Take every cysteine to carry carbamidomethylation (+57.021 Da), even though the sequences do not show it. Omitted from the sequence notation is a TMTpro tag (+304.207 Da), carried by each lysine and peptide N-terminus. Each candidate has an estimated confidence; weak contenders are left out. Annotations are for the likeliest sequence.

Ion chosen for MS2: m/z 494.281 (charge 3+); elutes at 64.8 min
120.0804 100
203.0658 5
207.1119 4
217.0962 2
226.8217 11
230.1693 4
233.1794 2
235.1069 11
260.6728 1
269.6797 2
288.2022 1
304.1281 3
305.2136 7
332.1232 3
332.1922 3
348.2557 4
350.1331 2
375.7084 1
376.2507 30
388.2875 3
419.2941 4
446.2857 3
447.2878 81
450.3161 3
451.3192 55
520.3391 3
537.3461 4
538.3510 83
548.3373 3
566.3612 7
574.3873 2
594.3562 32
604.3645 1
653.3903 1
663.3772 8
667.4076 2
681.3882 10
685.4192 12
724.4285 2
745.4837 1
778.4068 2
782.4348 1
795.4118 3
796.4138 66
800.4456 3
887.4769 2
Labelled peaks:
m/z 120.0804: imm. F
m/z 538.3510: y2
m/z 447.2878: b2
m/z 796.4138: b5
m/z 451.3192: y1
m/z 594.3562: b3
m/z 376.2507: b1
m/z 685.4192: y3
m/z 235.1069: internal FS
m/z 681.3882: b4
m/z 663.3772: b4-18
m/z 566.3612: a3
m/z 305.2136: intact tag
m/z 203.0658: internal SD
m/z 348.2557: a1
m/z 207.1119: internal FS-28
m/z 419.2941: a2
m/z 520.3391: y2-18
m/z 332.1232: internal FSD-18
m/z 800.4456: y4
m/z 217.0962: internal FS-18
m/z 778.4068: b5-18
m/z 269.6797: y2^2
m/z 667.4076: y3-18
m/z 350.1331: internal FSD
m/z 887.4769: y5
m/z 653.3903: a4
m/z 782.4348: y4-18
m/z 260.6728: y2-18^2
Likeliest peptide: AAFSDFSK
Match probability: 0.99
Other contenders: none in contention
Modifications: only the fixed ones
Chemical formula: C56[13C]14H107N11[15N]4O19
Measured neutral mass: 1479.821 Da
Order not shown by the fragments: none

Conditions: Proteins were subjected to digestion with trypsin. Recorded on Orbitrap Fusion Lumos.